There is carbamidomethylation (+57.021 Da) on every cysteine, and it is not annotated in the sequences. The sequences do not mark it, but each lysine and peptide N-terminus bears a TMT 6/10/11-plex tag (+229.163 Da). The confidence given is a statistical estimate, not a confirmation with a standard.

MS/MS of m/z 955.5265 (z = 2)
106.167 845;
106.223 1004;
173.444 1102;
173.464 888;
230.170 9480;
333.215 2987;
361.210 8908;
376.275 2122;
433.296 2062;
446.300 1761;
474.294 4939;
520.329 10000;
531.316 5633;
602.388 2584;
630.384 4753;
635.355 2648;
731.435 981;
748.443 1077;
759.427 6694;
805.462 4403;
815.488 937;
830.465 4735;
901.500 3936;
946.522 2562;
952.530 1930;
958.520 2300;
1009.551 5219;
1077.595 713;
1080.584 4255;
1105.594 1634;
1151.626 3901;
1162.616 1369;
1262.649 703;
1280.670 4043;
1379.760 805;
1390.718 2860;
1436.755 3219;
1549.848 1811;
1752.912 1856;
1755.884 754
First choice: MIGVEAAGFGLDSGK
Probability: 0.99
Modifications: only the fixed ones | Molecular formula: C79[13C]8H142N18[15N]2O25S | Calculated mass: 1909.0385 Da | Error: -0.0 ppm | Explained intensity: 93% | Bonds covered: 14 of 14 | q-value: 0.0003 | Precursor neutral mass: 1909.038 Da | Order not fixed by the main ion series: none
Ion assignments:
106.167 845 n/a;
106.223 1004 n/a;
173.444 1102 n/a;
173.464 888 n/a;
230.170 9480 whole tag;
333.215 2987 a1;
361.210 8908 b1;
376.275 2122 y1;
433.296 2062 y2;
446.300 1761 a2;
474.294 4939 b2;
520.329 10000 y3;
531.316 5633 b3;
602.388 2584 a4;
630.384 4753 b4;
635.355 2648 y4;
731.435 981 a5;
748.443 1077 y5;
759.427 6694 b5;
805.462 4403 y6;
815.488 937 n/a;
830.465 4735 b6;
901.500 3936 b7;
946.522 2562 prec-18^2;
952.530 1930 y7;
958.520 2300 b8;
1009.551 5219 y8;
1077.595 713 a9;
1080.584 4255 y9;
1105.594 1634 b9;
1151.626 3901 y10;
1162.616 1369 b10;
1262.649 703 y11-18;
1280.670 4043 y11;
1379.760 805 n/a;
1390.718 2860 b12;
1436.755 3219 y13;
1549.848 1811 y14;
1752.912 1856 n/a;
1755.884 754 n/a

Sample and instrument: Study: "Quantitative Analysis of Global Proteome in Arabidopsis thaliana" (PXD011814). Source species: Arabidopsis thaliana. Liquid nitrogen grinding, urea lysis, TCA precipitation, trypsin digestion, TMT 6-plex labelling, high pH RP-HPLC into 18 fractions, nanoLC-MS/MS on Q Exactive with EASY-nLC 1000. Sample conditions: material: seedling. The sample was digested using trypsin. Recorded with HCD fragmentation (instrument: Q Exactive).